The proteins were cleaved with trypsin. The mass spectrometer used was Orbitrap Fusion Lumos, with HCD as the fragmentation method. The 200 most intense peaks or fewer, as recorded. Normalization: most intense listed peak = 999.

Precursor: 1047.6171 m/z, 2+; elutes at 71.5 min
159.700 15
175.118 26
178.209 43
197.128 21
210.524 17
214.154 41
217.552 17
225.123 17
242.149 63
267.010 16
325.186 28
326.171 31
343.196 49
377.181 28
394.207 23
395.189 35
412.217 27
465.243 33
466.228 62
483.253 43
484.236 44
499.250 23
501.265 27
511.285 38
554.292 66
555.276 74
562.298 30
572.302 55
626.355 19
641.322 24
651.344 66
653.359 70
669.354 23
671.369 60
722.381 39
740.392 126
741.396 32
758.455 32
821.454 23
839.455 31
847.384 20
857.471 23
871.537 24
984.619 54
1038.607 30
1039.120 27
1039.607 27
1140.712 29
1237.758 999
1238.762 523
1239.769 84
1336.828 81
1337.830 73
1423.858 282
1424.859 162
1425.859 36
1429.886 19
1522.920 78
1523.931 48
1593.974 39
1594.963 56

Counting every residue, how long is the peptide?
The peptide has 21 residues.

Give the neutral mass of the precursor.
With 1.00728 as the proton mass, (m/z − 1.00728) × 2 = 2093.220 Da.

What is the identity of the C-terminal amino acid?
Arginine, written R.

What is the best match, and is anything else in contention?
1) QLTSAAVSVPGVLLTQIAAVR [secure]

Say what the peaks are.
| m/z | ion |
|---|---|
| 175.118 | y1 +R |
| 758.455 | y7 |
| 871.537 | y8 +L |
| 984.619 | y9 +L |
| 1140.712 | y11 +GV |
| 1237.758 | y12 +P |
| 1336.828 | y13 +V |
| 1423.858 | y14 +S |
| 1522.920 | y15 +V |
| 1593.974 | y16 +A |
| 242.149 | b2 +QL |
| 343.196 | b3 +T |
| 501.265 | b5 +SA |
| 572.302 | b6 +A |
| 671.369 | b7 +V |
| 857.471 | b9 +SV |
| 225.123 | b2-NH3 |
| 325.186 | b3-H2O |
| 326.171 | b3-NH3 |
| 412.217 | b4-H2O |
| 483.253 | b5-H2O |
| 484.236 | b5-NH3 |
| 554.292 | b6-H2O |
| 555.276 | b6-NH3 |
| 653.359 | b7-H2O |
| 740.392 | b8-H2O |
| 839.455 | b9-H2O |
| 214.154 | a2 |
| 1038.607 | precursor-H2O(2+) |
| 197.128 | int. VP |
| 741.396 | b8-H2O isotope |
| 1238.762 | y12 isotope |
| 1239.769 | y12 2nd isotope |
| 1337.830 | y13 isotope |
| 1424.859 | y14 isotope |
| 1425.859 | y14 2nd isotope |
| 1523.931 | y15 isotope |

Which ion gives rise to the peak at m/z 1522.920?
That peak, m/z 1522.920, is y15: the last 15 residues (VSVPGVLLTQIAAVR), charge 1+.

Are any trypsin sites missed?
Zero.

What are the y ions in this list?
y1, y7, y8, y9, y11, y12, y13, y14, y15 and y16.

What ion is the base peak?
m/z: 1237.758 | Ion: y12 | Description: the last 12 residues (PGVLLTQIAAVR), charge 1+